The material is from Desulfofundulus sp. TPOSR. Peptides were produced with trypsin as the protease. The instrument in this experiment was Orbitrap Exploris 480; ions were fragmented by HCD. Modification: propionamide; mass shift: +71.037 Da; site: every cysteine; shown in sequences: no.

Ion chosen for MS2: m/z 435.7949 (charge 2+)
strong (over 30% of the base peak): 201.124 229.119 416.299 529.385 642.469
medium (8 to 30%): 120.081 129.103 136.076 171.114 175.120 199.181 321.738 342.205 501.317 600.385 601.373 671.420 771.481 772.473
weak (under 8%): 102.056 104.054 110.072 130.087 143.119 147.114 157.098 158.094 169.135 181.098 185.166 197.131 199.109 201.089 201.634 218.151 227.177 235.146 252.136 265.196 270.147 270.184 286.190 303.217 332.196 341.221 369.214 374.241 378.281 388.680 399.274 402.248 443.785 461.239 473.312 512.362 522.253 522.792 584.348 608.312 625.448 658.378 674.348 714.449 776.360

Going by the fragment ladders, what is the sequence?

Converting the precursor at m/z 435.7949 (2+) to neutral mass gives 869.575 Da.

y ions: C-terminus first, starting mass water plus a proton (19.018):
y1 175.120: +156.102 = R
y2 303.217: +128.097 = K
y3 416.299: +113.082 = L/I
y4 529.385: +113.086 = L/I
y5 642.469: +113.084 = L/I
End of the y ladder to MH+: 228.11 = possibly D + L/I, or E + V

From a start of one proton (1.007), the b ions read from the N-terminal end:
b2 229.119: +228.112 = possibly D + L/I, or E + V, or M + P
b3 342.205: +113.086 = L/I

What the steps support is (228.112 Da)LLLKR; they leave the rest open. Mass does not tell L from I, so L stands for either.

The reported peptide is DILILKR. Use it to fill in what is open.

- DI: calculated 228.111, observed 228.112
The whole peptide comes to 869.570 Da, against 869.575 measured.

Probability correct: 99%
Explained peaks: y1 at 175.120, y2 at 303.217, y3 at 416.299, y4 at 529.385, y4^2 at 265.196, y5 at 642.469, y5^2 at 321.738, y6^2 at 378.281, b2 at 229.119, b3 at 342.205, y1-NH3 at 158.094, y2-NH3 at 286.190, y3-NH3 at 399.274, y4-NH3 at 512.362, y5-NH3 at 625.448, a2 at 201.124, int(IL-CO) at 199.181, int(IL) at 227.177